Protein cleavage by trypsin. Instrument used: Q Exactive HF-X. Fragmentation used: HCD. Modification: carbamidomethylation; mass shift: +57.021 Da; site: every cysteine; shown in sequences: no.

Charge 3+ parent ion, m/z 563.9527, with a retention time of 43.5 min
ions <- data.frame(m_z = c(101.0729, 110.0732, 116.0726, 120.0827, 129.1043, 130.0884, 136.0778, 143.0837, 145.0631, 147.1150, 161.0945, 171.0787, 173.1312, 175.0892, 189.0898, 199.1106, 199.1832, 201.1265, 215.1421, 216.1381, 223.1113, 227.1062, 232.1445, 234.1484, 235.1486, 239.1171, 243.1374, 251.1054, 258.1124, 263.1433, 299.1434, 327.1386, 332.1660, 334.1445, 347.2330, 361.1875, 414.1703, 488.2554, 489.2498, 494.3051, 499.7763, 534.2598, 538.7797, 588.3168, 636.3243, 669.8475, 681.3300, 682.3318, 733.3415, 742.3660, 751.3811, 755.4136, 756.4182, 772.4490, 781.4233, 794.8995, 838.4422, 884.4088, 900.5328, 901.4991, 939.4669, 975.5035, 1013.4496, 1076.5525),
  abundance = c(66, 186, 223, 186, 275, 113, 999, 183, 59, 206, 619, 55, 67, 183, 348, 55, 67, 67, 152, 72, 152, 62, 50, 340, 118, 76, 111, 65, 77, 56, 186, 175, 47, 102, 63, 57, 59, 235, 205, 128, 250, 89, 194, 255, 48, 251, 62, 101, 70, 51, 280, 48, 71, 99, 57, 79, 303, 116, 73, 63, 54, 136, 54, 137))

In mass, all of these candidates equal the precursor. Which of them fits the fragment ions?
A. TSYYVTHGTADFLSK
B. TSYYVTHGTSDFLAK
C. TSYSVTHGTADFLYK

TSYYVTHGTADFLSK, candidate A.

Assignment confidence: confident
Annotation: immonium Y 136.0778; a2 161.0945; b2 189.0898; y2 234.1484; y8 838.4422; y13^2 751.3811; y1-H2O 129.1043; y11^2 588.3168; y12^2 669.8475; y9^2 488.2554; y1 147.1150; y10^2 538.7797; immonium H 110.0732; immonium F 120.0827; internal YY-CO 299.1434; internal YY 327.1386; internal SY-CO 223.1113; y10 1076.5525; y9 975.5035; y4 494.3051; internal YV-CO 235.1486; y1-NH3 130.0884; b3-H2O 334.1445; y14^2 794.8995; internal TH 239.1171; y2-H2O 216.1381; internal VT 201.1265; internal VT-CO 173.1312; internal SY 251.1054; y3 347.2330; internal SYY 414.1703; y7 781.4233; internal YV 263.1433; b2-H2O 171.0787